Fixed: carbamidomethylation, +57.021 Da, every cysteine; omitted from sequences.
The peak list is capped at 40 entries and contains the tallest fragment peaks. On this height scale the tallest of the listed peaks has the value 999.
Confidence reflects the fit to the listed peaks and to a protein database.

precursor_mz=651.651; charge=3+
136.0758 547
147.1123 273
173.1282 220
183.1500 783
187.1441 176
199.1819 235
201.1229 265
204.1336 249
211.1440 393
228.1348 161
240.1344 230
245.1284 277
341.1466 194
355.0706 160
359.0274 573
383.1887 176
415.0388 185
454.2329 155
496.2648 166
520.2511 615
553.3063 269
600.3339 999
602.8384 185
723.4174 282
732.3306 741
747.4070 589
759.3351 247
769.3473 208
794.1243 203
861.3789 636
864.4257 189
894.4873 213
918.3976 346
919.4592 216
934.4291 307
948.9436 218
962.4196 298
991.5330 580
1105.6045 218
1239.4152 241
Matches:
  RYEAPDETPFFPDQLK | secure, 99%
Elemental formula: C90H129N21O28
Explained intensity: 48%
Cleavages seen: 7 of 15
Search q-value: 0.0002
Protein's organism: Candida albicans
Precursor neutral mass: 1951.931 Da
Peaks accounted for: immonium Y = 136.0758; y1 = 147.1123; internal-PF = 245.1284; internal-PDQ = 341.1466; internal-PDQL = 454.2329; y8++ = 496.2648; b4 = 520.2511; y5 = 600.3339; b6 = 732.3306; y6 = 747.4070; b7 = 861.3789; a8 = 934.4291; b8 = 962.4196; y8 = 991.5330

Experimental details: The sample originates from Candida albicans. The study develops mass spectrometry and bioinformatics pipelines to detect low-level amino acid misincorporation across the Candida albicans proteome. It compares a wild-type strain with an engineered strain that misincorporates leucine at high levels at CUG codons. Each lysate was split into 8 gel fractions, and the fractions were reinjected using exclusion lists. For digestion, trypsin was used. Spectrometer: Q Exactive.